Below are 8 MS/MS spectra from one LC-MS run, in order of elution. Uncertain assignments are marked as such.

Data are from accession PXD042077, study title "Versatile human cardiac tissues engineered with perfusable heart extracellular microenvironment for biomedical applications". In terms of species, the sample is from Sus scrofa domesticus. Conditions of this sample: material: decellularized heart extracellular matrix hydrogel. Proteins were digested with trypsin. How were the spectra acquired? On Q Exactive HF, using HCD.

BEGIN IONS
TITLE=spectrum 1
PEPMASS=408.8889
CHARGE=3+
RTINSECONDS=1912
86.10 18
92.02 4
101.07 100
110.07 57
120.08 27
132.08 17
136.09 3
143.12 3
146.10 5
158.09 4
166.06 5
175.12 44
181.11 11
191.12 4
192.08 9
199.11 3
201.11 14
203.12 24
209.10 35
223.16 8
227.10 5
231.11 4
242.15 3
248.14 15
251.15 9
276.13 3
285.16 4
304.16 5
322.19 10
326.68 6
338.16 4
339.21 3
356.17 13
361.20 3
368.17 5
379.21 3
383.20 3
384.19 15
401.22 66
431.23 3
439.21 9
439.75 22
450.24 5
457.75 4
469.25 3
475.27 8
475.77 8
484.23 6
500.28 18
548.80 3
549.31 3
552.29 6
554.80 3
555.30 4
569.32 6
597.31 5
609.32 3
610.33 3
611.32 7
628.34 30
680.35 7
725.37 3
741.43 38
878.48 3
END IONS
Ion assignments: [(175.12, "y1 +R"), (304.16, "y2 +E"), (401.22, "y3 +P"), (201.11, "y3^2+"), (500.28, "y4 +V"), (628.34, "y5 +Q"), (741.43, "y6 +L"), (878.48, "y7 +H"), (439.75, "y7^2+"), (475.27, "y8^2+ +A"), (548.80, "y9^2+ +F"), (276.13, "b2 +[Carbamidomethyl]-AF"), (484.23, "b4 +AH"), (597.31, "b5 +L"), (725.37, "b6 +Q"), (158.09, "y1-NH3"), (383.20, "y3-H2O"), (384.19, "y3-NH3"), (611.32, "y5-NH3"), (431.23, "y7-NH3^2+"), (101.07, "a1"), (248.14, "a2"), (569.32, "a5"), (181.11, "AH-CO internal"), (199.11, "PE-CO internal"), (209.10, "AH internal"), (223.16, "HL-CO internal"), (227.10, "PE internal"), (242.15, "LQ internal"), (251.15, "HL internal"), (322.19, "AHL internal"), (356.17, "FAH internal"), (379.21, "HLQ internal"), (450.24, "AHLQ internal"), (469.25, "FAHL internal"), (86.10, "Imm-L/I"), (110.07, "Imm-H"), (120.08, "Imm-F"), (475.77, "y8^2+ isotope")]
Possible identities:
1) [Carbamidomethyl]-AFAHLQVPER, 0.90

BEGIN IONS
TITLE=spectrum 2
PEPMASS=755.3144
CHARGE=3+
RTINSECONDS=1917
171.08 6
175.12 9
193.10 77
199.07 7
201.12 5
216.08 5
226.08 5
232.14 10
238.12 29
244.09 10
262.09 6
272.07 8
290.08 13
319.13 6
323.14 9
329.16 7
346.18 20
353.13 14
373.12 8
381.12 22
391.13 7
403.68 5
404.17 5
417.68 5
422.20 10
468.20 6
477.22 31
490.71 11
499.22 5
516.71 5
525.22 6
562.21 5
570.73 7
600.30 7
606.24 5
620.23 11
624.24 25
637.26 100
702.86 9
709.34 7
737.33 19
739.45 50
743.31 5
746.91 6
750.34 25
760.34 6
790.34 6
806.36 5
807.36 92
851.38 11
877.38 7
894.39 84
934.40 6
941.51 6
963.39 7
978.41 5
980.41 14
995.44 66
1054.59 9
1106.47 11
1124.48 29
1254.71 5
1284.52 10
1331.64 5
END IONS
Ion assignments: [(175.12, "y1 +R"), (232.14, "y2 +G"), (346.18, "y3 +N"), (477.22, "y4 +M"), (637.26, "y5 +C[Carbamidomethyl]"), (319.13, "y5^2+"), (750.34, "y6 +I"), (807.36, "y7 +G"), (894.39, "y8 +S"), (995.44, "y9 +T"), (1124.48, "y10 +E"), (1284.52, "y11 +C[Carbamidomethyl]"), (381.12, "b2 +[Carbamidomethyl]-YC[Carbamidomethyl]"), (624.24, "b4 +KD"), (737.33, "b5 +I"), (851.38, "b6 +N"), (980.41, "b7 +E"), (490.71, "b7^2+"), (570.73, "b8^2+ +C[Carbamidomethyl]"), (329.16, "y3-NH3"), (620.23, "y5-NH3"), (790.34, "y7-NH3"), (978.41, "y9-NH3"), (1106.47, "y10-H2O"), (606.24, "b4-H2O"), (417.68, "b6-NH3^2+"), (963.39, "b7-NH3"), (562.21, "b8-NH3^2+"), (193.10, "a1"), (353.13, "a2"), (709.34, "a5"), (226.08, "NE-H2O internal"), (244.09, "NE internal"), (262.09, "EC[Carbamidomethyl]-CO internal"), (272.07, "EC[Carbamidomethyl]-H2O internal"), (290.08, "EC[Carbamidomethyl] internal"), (373.12, "C[Carbamidomethyl]ET-H2O internal"), (391.13, "C[Carbamidomethyl]ET internal")]
Possible identities:
1) [Carbamidomethyl]-YC[Carbamidomethyl]KDINEC[Carbamidomethyl]ETSGIC[Carbamidomethyl]MNGR, 0.90

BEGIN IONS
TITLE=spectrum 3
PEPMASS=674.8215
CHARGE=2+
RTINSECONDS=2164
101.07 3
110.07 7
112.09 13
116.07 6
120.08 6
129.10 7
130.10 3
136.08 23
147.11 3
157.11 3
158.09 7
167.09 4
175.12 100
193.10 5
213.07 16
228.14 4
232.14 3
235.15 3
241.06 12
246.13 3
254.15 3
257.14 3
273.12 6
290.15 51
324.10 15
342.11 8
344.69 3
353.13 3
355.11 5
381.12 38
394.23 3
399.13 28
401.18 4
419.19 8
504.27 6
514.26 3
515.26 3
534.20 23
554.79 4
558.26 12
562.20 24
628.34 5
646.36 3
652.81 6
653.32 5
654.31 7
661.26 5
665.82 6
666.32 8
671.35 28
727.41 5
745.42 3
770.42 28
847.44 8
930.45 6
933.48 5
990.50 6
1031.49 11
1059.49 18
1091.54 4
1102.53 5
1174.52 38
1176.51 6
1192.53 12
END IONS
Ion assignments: [(175.12, "y1 +R"), (290.15, "y2 +D"), (419.19, "y3 +E"), (344.69, "y5^2+ +LR"), (394.23, "y6^2+ +V"), (504.27, "y8^2+ +GY"), (554.79, "y9^2+ +T"), (241.06, "b2 +C[Pyro-carbamidomethyl]P"), (342.11, "b3 +T"), (399.13, "b4 +G"), (562.20, "b5 +Y"), (661.26, "b6 +V"), (930.45, "b8 +LR"), (1059.49, "b9 +E"), (1174.52, "b10 +D"), (157.11, "y1-H2O"), (158.09, "y1-NH3"), (273.12, "y2-NH3"), (401.18, "y3-H2O"), (558.26, "y4-NH3"), (671.35, "y5-NH3"), (770.42, "y6-NH3"), (933.48, "y7-NH3"), (990.50, "y8-NH3"), (324.10, "b3-H2O"), (381.12, "b4-H2O"), (213.07, "a2"), (534.20, "a5"), (1031.49, "a9"), (665.82, "p-H2O^2+"), (514.26, "LRED internal"), (112.09, "Imm-R-NH3"), (136.08, "Imm-Y"), (666.32, "p-H2O^2+ isotope")]
Possible identities:
1) C[Pyro-carbamidomethyl]PTGYVLREDR, 0.75
2) anything else, 0.25

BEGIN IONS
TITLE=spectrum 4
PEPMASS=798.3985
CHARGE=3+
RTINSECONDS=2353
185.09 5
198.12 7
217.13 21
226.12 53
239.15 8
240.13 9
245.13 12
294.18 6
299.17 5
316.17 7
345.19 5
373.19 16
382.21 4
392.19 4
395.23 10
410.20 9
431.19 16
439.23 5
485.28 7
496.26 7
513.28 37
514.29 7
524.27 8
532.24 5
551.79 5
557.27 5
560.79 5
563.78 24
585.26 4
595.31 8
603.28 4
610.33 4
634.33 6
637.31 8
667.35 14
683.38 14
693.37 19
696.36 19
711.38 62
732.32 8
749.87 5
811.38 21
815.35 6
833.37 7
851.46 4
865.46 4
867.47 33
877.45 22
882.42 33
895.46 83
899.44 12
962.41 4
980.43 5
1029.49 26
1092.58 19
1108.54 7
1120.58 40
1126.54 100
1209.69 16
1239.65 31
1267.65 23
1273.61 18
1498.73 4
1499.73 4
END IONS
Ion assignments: [(294.18, "y2 +FK"), (395.23, "y3 +T"), (524.27, "y4 +E"), (595.31, "y5 +A"), (696.36, "y6 +T"), (811.38, "y7 +D"), (882.42, "y8 +A"), (1029.49, "y9 +F"), (1126.54, "y10 +P"), (563.78, "y10^2+"), (1273.61, "y11 +F"), (637.31, "y11^2+"), (1498.73, "y13 +PQ"), (749.87, "y13^2+"), (513.28, "b4"), (610.33, "b5 +P"), (711.38, "b6 +T"), (895.46, "b8 +PS"), (1120.58, "b10 +PQ"), (560.79, "b10^2+"), (1267.65, "b11 +F"), (634.33, "b11^2+"), (1108.54, "y10-H2O"), (693.37, "b6-H2O"), (877.45, "b8-H2O"), (439.23, "b8-H2O^2+"), (551.79, "b10-H2O^2+"), (485.28, "a4"), (683.38, "a6"), (867.47, "a8"), (1092.58, "a10"), (1239.65, "a11"), (185.09, "PS internal"), (198.12, "PQ-CO internal"), (217.13, "FP-CO internal"), (226.12, "PQ internal"), (245.13, "FP internal"), (316.17, "PFA internal"), (373.19, "PQF internal"), (410.20, "PSPQ internal"), (431.19, "PFAD internal"), (532.24, "PFADT internal"), (557.27, "PSPQF internal"), (603.28, "PFADTA internal"), (1499.73, "y13 isotope")]
Possible identities:
1) [Carbamidomethyl]-VRAEPTPSPQFPFADTAETFK, 0.55
2) VRAE[Carbamidomethyl]PTPSPQFPFADTAETFK, 0.10
3) anything else, 0.35

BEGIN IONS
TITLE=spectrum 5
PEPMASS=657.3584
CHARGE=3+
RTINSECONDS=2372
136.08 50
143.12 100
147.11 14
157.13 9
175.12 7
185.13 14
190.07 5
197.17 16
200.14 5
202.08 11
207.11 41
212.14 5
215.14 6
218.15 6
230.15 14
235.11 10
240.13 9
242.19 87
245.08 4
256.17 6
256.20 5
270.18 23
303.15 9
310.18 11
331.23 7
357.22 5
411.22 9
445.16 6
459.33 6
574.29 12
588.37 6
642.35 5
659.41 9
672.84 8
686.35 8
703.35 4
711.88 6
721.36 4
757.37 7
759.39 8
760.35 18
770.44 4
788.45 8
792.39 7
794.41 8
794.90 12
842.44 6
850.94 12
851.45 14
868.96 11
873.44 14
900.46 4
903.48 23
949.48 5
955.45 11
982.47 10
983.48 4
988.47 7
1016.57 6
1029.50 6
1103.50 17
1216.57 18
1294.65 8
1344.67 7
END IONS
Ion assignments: [(147.11, "y1 +K"), (310.18, "y2 +Y"), (411.22, "y3 +T"), (574.29, "y4 +Y"), (760.35, "y6 +GE"), (873.44, "y7 +I"), (988.47, "y8 +D"), (1103.50, "y9 +D"), (1216.57, "y10 +L"), (1344.67, "y11 +K"), (672.84, "y11^2+"), (850.94, "y15^2+"), (270.18, "b2 +[Carbamidomethyl]-LV"), (143.12, "a1"), (242.19, "a2"), (157.13, "IA-CO internal"), (185.13, "IA internal"), (212.14, "TK-H2O internal"), (230.15, "TK internal"), (256.17, "IAA internal"), (357.22, "KLD internal"), (136.08, "Imm-Y")]
Possible identities:
1) [Carbamidomethyl]-LVIAATKLDDIGEYTYK, 0.70
2) anything else, 0.30

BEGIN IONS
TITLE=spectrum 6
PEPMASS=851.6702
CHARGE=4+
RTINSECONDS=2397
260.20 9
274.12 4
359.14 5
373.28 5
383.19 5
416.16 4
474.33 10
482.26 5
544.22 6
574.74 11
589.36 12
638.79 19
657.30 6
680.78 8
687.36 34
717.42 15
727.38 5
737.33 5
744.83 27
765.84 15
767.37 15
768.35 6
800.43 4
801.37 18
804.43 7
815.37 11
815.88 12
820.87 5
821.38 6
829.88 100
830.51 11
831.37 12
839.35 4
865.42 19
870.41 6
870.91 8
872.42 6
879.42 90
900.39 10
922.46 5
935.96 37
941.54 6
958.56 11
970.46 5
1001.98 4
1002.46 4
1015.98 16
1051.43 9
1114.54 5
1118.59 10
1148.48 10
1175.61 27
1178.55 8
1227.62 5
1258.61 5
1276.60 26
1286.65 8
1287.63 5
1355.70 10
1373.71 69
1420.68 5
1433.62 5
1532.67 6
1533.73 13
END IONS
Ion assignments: [(260.20, "y2 +LK"), (373.28, "y3 +L"), (474.33, "y4 +T"), (589.36, "y5 +D"), (717.42, "y6 +Q"), (830.51, "y7 +L"), (958.56, "y8 +Q"), (1118.59, "y9 +C[Carbamidomethyl]"), (1175.61, "y10 +G"), (1373.71, "y12 +PT"), (687.36, "y12^2+"), (1533.73, "y13 +C[Carbamidomethyl]"), (767.37, "y13^2+"), (638.79, "b12^2+"), (744.83, "b14^2+ +PD"), (801.37, "b15^2+ +L"), (829.88, "b16^2+ +G"), (879.42, "b17^2+ +V"), (935.96, "b18^2+ +L"), (1015.98, "b19^2+ +C[Carbamidomethyl]"), (941.54, "y8-NH3"), (1355.70, "y12-H2O"), (820.87, "b16-H2O^2+"), (870.41, "b17-H2O^2+"), (870.91, "b17-NH3^2+"), (274.12, "C[Carbamidomethyl]L internal"), (359.14, "C[Carbamidomethyl]PT internal"), (383.19, "PDLG internal"), (416.16, "C[Carbamidomethyl]PTG internal"), (482.26, "PDLGV internal"), (544.22, "PTGC[Carbamidomethyl]Q internal"), (657.30, "PTGC[Carbamidomethyl]QL internal")]
Possible identities:
1) KPPDAGGC[Carbamidomethyl]LH[Carbamidomethyl]ADPDLGVLC[Carbamidomethyl]PTGC[Carbamidomethyl]QLQDTLLK, 0.35
2) [Carbamidomethyl]-KPPDAGGC[Carbamidomethyl]LHADPDLGVLC[Carbamidomethyl]PTGC[Carbamidomethyl]QLQDTLLK, 0.25
3) anything else, 0.40

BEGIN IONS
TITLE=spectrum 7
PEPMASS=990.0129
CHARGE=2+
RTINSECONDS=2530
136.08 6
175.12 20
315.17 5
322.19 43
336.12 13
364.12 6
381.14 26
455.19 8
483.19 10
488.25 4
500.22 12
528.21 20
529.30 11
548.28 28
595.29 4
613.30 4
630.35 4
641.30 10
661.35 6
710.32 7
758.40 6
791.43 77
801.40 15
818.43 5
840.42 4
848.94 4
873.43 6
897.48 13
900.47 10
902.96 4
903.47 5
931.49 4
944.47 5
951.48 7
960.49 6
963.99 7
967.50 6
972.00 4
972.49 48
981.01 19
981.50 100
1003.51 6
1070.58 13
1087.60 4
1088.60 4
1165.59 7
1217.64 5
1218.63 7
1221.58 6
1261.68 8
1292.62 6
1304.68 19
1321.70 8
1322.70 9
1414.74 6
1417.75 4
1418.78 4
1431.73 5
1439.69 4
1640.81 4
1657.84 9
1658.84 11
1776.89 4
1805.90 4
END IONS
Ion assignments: nothing assigned
Possible identities: no confident match

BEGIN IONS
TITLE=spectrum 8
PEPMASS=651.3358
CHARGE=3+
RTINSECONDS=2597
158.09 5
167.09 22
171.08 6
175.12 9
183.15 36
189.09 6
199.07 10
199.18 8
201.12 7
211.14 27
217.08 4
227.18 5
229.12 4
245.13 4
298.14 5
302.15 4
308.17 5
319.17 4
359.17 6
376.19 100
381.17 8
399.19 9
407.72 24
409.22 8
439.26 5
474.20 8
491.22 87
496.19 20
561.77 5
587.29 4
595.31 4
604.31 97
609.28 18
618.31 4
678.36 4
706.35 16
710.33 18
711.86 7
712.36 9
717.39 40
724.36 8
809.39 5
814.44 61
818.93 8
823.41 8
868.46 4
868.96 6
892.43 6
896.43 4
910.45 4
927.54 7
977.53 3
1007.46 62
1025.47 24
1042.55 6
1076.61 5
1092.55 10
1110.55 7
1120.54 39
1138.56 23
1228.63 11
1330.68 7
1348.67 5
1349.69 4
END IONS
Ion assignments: [(175.12, "y1 +R"), (319.17, "y3 +GS"), (376.19, "y4 +G"), (491.22, "y5 +D"), (604.31, "y6 +I"), (717.39, "y7 +L"), (814.44, "y8 +P"), (407.72, "y8^2+"), (1042.55, "y10 +DL"), (1228.63, "y11 +W"), (711.86, "y12^2+ +H[Carbamidomethyl]"), (818.93, "y14^2+ +TL"), (868.46, "y15^2+ +V"), (217.08, "b2 +ES"), (724.36, "b6"), (910.45, "b7 +W"), (1025.47, "b8 +D"), (1138.56, "b9 +L"), (618.31, "b10^2+ +P"), (158.09, "y1-NH3"), (245.13, "y2-NH3"), (302.15, "y3-NH3"), (359.17, "y4-NH3"), (474.20, "y5-NH3"), (199.07, "b2-H2O"), (298.14, "b3-H2O"), (399.19, "b4-H2O"), (706.35, "b6-H2O"), (892.43, "b7-H2O"), (1007.46, "b8-H2O"), (1120.54, "b9-H2O"), (1330.68, "b11-H2O"), (189.09, "a2"), (1110.55, "a9"), (183.15, "LP-CO internal"), (199.18, "LI-CO internal"), (201.12, "VT internal"), (211.14, "LP internal"), (227.18, "LI internal"), (229.12, "DL internal"), (308.17, "LH[Carbamidomethyl] internal"), (409.22, "TLH[Carbamidomethyl] internal"), (496.19, "H[Carbamidomethyl]WD internal"), (609.28, "LH[Carbamidomethyl]WD internal"), (712.36, "y12^2+ isotope"), (868.96, "y15^2+ isotope")]
Possible identities:
1) ESVTLH[Carbamidomethyl]WDLPLIDGGSR, 0.90